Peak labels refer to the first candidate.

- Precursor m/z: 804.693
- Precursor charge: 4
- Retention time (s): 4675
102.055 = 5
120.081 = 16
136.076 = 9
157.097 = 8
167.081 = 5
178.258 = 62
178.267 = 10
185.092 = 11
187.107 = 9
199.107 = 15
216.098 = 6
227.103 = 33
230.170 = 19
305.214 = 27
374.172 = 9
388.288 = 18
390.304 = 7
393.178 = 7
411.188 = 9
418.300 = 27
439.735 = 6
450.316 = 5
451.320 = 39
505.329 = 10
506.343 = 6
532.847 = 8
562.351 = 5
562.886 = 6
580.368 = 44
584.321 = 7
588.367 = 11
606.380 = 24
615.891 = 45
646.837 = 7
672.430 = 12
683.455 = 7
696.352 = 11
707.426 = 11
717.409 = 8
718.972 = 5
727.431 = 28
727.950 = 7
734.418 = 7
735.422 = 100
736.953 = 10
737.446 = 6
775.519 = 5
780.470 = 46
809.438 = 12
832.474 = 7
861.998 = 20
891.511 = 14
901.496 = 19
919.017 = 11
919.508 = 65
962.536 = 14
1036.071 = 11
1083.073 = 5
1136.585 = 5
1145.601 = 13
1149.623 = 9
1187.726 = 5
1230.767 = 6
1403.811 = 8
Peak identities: y_1 at 451.320; y_2 at 580.368; y_3 at 727.431; y_5 at 1230.767; y_5(2+) at 615.891; y_6(2+) at 672.430; y_7(2+) at 736.953; y_8(2+) at 780.470; y_9(2+) at 861.998; y_10(2+) at 919.017; y_11(2+) at 962.536; y_12(2+) at 1036.071; b_1 at 418.300; b_2 at 505.329; b_3 at 606.380; b_4 at 735.422; b_5 at 832.474; b_6 at 919.508; b_8 at 1145.601; y_2-H2O at 562.351; y_7-H2O(2+) at 727.950; b_3-H2O at 588.367; b_4-H2O at 717.409; b_6-H2O at 901.496; a_1 at 390.304; a_4 at 707.426; a_6 at 891.511; int(PS-CO) at 157.097; int(PS-H2O) at 167.081; int(PS) at 185.092; int(EP-CO) at 199.107; int(EP) at 227.103; int(PEF) at 374.172; int(EPSP) at 411.188; Imm-E at 102.055; Imm-F at 120.081; Imm-Y at 136.076; intact tag at 305.214
Best hit: [TMTpro]-LSTEPSPEFSNYSEIAK[TMTpro]FEK[TMTpro]
Confidence in the match: firm, 99%
Chemical formula: C128[13C]21H230N26[15N]6O45
Calculated mass: 3214.7219 Da
Cleavages seen: 17 of 19
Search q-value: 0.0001
Protein's organism: Mus musculus
Measured neutral mass: 3214.743 Da

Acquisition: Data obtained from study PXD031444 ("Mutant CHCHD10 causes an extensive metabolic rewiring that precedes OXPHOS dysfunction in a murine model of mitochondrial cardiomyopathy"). The specimen is from Mus musculus. Recorded for this sample: material: heart. Proteins were cut into peptides with trypsin. Peptides were fragmented with HCD and the spectra were recorded on Orbitrap Fusion Lumos.